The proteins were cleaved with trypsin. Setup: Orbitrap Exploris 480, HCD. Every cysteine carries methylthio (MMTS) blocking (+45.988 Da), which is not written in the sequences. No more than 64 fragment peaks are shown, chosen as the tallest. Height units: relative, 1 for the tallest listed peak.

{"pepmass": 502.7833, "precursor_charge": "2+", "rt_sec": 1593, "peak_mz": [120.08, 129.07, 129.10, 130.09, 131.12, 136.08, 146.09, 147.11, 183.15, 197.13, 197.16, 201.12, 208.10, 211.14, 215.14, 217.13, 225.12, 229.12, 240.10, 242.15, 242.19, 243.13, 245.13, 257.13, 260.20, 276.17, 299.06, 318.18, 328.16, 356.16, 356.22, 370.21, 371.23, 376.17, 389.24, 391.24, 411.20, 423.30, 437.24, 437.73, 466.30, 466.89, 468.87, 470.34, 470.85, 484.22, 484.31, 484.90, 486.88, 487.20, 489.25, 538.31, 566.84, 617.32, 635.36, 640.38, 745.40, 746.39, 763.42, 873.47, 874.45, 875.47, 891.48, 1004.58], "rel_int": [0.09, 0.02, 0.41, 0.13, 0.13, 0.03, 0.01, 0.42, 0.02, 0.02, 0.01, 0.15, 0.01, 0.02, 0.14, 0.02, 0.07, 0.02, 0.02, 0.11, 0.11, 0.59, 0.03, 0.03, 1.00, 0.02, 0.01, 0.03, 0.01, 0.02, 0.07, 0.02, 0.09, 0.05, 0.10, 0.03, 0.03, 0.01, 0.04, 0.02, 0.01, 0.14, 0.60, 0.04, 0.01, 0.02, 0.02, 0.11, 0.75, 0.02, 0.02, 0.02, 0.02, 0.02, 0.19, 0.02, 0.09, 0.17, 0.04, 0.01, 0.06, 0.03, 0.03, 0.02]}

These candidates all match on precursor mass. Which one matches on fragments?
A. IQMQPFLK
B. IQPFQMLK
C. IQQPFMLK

The answer is IQQPFMLK, option C. Totals of matched b and y ions: 5 for A, 6 for B and 10 for C.

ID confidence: confident, 99%
Fragment annotation: 120.08 Imm-F, 129.10 y1-18, 130.09 y1-17, 147.11 y1, 225.12 b2-17, 242.15 b2, 242.19 y2-18, 260.20 y2, 318.18 y5^2, 370.21 b3, 376.17 internal-PFM, 391.24 y3, 437.73 y7-17^2, 489.25 internal-PFML, 538.31 y4, 635.36 y5, 746.39 y6-17, 763.42 y6, 874.45 y7-17, 891.48 y7